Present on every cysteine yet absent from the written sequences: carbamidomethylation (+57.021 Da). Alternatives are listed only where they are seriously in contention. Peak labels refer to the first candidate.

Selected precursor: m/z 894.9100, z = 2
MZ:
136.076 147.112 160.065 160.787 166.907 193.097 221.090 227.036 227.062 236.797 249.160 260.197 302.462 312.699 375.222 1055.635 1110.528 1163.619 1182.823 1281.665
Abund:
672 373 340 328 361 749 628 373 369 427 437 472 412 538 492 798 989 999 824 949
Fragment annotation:
147.112,y1
260.197,y2
375.222,y3
221.090,b2
193.097,a2
136.076,immonium Y
Best hit: GYECGITIENYNDLK
Confidence: highly likely
PTMs: only the fixed ones
Elemental formula: C77H117N19O28S
Theoretical neutral mass: 1787.8036 Da
Intensity explained: 29%
Bond coverage: 4 of 14
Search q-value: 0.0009
Organism: Staphylococcus aureus
Precursor neutral mass: 1787.805 Da

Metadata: Source species: Staphylococcus aureus. 100 µg protein reduced (DTT), alkylated (iodoacetamide), trypsin digested, C18 cleaned; 500 ng on 50 cm PepMap C18 nanoLC, 155 min gradient; Orbitrap Fusion Lumos DDA, HCD, MS1 120k, MS2 30k. Protease used: trypsin. Instrument | Orbitrap Fusion Lumos.